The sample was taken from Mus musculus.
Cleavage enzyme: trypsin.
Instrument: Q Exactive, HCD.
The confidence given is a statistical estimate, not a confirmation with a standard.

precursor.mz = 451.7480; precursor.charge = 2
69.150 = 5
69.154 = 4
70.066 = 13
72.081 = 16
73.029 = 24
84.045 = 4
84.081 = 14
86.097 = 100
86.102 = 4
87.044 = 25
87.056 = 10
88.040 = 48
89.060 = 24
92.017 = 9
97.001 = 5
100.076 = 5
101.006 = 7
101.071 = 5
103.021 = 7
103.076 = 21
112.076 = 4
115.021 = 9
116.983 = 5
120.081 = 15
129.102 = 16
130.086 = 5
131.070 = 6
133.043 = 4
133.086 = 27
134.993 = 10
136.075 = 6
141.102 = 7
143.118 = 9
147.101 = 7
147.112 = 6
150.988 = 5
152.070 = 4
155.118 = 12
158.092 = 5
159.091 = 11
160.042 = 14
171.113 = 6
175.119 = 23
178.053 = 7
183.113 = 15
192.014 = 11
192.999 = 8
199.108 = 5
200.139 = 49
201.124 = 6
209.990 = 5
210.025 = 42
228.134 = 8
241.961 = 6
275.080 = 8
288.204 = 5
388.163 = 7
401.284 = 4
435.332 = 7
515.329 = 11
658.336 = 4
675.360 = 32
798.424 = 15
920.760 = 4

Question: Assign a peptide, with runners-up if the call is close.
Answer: NLC(+57.02)NLLR (prob. 95%)

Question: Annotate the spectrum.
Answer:
imm L/I: 86.10
a2: 200.14
y5: 675.36
y1: 175.12
y4: 515.33
a1: 87.06
b2: 228.13
b3: 388.16
y2: 288.20
y1-NH3: 158.09
y5-NH3: 658.34
y3: 401.28
imm C(cam): 133.04

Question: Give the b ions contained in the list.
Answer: b2 and b3.